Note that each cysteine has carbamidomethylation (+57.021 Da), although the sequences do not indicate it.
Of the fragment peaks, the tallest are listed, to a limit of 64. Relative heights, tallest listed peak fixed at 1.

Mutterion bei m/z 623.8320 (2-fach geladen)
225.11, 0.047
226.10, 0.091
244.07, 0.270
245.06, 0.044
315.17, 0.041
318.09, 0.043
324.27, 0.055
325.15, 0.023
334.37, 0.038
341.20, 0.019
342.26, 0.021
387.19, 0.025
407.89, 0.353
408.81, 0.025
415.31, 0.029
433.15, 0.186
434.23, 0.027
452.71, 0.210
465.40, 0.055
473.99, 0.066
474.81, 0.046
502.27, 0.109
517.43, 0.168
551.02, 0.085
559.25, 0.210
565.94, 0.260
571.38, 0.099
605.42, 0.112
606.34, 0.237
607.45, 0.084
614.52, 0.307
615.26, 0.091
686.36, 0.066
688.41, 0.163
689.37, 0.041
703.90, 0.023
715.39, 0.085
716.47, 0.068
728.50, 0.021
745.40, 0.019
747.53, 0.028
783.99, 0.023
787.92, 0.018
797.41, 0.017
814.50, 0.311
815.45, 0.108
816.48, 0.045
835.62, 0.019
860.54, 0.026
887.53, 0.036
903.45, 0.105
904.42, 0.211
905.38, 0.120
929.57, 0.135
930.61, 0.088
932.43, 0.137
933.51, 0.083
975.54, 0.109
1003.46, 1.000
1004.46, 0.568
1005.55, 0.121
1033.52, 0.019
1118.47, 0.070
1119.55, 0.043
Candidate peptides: {"VW(+31.99)DVRPFAPK": "high, 90%"}
Monoisotopic mass: 1245.6506 Da
Mass error: -0.9 ppm
Matched intensity: 63%
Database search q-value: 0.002
Taxon: Homo sapiens
Order not fixed by the main ion series: V1-W2, P6-F7, P9-K10
Assignments:
244.07 → y2
315.17 → y3
559.25 → y5
715.39 → y6
814.50 → y7
407.89 → y7^2+
929.57 → y8
465.40 → y8^2+
318.09 → b2
433.15 → b3
688.41 → b5
932.43 → b7
1003.46 → b8
502.27 → b8^2+
226.10 → y2-H2O
797.41 → y7-NH3
904.42 → a7
614.52 → precursor-H2O^2+
434.23 → b3 isotope
689.37 → b5 isotope
815.45 → y7 isotope
930.61 → y8 isotope
933.51 → b7 isotope
1004.46 → b8 isotope

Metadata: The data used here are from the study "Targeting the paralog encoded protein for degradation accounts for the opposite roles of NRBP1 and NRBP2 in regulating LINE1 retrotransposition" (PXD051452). Biological source: Homo sapiens. Sample details: strain: MCF-7; material: cells; extract: immunoprecipitate, in-gel trypsin digest. Digestion protease: trypsin. Expect fragment mass errors of up to 0.5 m/z.